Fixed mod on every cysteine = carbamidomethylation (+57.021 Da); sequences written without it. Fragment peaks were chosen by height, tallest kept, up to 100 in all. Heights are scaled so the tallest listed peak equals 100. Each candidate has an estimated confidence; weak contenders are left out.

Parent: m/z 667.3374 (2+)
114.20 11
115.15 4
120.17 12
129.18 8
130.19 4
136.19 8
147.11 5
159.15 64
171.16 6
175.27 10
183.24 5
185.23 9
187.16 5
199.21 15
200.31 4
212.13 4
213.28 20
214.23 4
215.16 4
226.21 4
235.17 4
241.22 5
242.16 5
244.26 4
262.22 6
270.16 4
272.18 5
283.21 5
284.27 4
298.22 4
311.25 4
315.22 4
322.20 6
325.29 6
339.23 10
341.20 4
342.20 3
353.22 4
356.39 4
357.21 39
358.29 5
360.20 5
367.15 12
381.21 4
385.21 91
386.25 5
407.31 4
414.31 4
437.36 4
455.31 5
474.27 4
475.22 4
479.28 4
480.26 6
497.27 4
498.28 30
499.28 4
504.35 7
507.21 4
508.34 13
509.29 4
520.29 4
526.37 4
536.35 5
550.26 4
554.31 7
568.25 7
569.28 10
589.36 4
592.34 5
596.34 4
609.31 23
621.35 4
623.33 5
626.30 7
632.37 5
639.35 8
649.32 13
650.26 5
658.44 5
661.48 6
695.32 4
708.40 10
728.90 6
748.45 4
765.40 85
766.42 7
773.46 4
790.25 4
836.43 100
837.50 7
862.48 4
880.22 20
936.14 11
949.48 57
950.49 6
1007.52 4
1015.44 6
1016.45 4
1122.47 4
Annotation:
ion	m/z
y7	836.43
b3	385.21
y6	765.40
imm. W	159.15
y8	949.48
a3	357.21
b4	498.28
y4	609.31
b2	199.21
y3	508.34
imm. F	120.17
b3-18	367.15
a1	114.20
b5	569.28
y1	175.27
y5	708.40
b6	626.30
y6+i	766.42
y7+i	837.50
y2	322.20
y8+i	950.49
a2	171.16
b4-18	480.26
b3+i	386.25
y4-17	592.34
b4+i	499.28
y3+i	509.29
Proposed peptides:
- (+26.02)-DGWLAGVTWFR - more likely than not, 80%
- none of these - less likely, 20%
Measured neutral mass: 1332.660 Da

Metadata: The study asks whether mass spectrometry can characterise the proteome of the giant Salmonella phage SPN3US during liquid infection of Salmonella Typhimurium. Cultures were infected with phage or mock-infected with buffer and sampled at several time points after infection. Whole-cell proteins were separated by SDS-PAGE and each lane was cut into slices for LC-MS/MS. Sample details: organism: Salmonella enterica serovar Typhimurium; material: cells; medium: M9CA medium with glucose. The digesting enzyme was trypsin. MS instrument: Orbitrap Fusion Lumos. Fragment masses are of low resolution, good to about 0.5 m/z.